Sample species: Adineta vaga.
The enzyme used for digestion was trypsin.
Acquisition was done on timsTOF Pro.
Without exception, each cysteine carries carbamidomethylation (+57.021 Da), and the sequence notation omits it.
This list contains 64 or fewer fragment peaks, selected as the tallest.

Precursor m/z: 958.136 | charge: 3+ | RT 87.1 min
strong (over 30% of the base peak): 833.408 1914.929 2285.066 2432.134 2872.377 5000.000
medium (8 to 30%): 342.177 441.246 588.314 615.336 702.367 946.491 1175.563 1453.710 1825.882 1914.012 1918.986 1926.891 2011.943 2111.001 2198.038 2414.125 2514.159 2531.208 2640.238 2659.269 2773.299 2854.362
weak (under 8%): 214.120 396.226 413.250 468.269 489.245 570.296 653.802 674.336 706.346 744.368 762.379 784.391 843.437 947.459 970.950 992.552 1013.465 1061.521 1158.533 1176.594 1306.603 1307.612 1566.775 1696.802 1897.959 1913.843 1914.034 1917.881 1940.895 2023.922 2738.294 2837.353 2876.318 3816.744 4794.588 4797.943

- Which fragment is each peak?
  y8 at 946.491, y9 +D at 1061.521, y10 +N at 1175.563, y11 +M at 1306.603, y11^2 at 653.802, y15 at 1825.882, y16 +D at 1940.895, y16^2 at 970.950, y17 +A at 2011.943, y18 +V at 2111.001, y19 +S at 2198.038, y20 +S at 2285.066, y21 +F at 2432.134, y22 +V at 2531.208, y23 +Q at 2659.269, y24 +N at 2773.299, b2 +VN at 214.120, b3 +Q at 342.177, b4 +V at 441.246, b5 +F at 588.314, b7 +SS at 762.379, b13 at 1453.710, b14 +L at 1566.775, b17 +MND at 1926.891, y10-NH3 at 1158.533, y21-H2O at 2414.125, y22-NH3 at 2514.159, b7-H2O at 744.368, b8-H2O at 843.437, a4 at 413.250, p at 2872.377, internal NQVF at 489.245, y11 M+1 at 1307.612

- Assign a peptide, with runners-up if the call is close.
  1) VNQVFSSVADKYDLMNDVMSFGIHR 99%